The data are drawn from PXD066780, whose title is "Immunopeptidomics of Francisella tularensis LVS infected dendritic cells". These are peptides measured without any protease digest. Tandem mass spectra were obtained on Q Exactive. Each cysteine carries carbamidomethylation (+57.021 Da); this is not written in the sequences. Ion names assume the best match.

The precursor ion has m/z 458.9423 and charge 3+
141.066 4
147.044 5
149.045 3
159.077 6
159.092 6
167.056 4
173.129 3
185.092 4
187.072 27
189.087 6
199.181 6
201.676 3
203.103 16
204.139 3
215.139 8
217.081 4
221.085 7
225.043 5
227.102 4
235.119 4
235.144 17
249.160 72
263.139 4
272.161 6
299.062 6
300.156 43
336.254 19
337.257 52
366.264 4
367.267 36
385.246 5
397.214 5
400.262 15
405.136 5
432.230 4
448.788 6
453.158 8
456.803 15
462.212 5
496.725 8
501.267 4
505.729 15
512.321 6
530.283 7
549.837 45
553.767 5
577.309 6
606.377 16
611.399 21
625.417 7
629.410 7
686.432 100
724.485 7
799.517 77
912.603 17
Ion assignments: 629.410 y6, 686.432 y7 +G, 799.517 y8 +I, 400.262 y8 2+, 912.603 y9 +I, 456.803 y9 2+, 549.837 y11 2+ +GE, 606.377 y12 2+ +I, 512.321 y10-H2O 2+, 249.160 a2, 159.077 int GE-CO, 187.072 int GE, 300.156 int IGE
Suggested sequence: YIGEIIGKRGIVG
Confidence: 0.99
Calculated mass: 1373.8031 Da
Error: +1.4 ppm
Explained intensity: 55%
Cleavages seen: 6 of 12
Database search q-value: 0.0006
Taxon: Mus musculus
Measured neutral mass: 1373.805 Da
Order taken from the database: G3-E4, K8-G13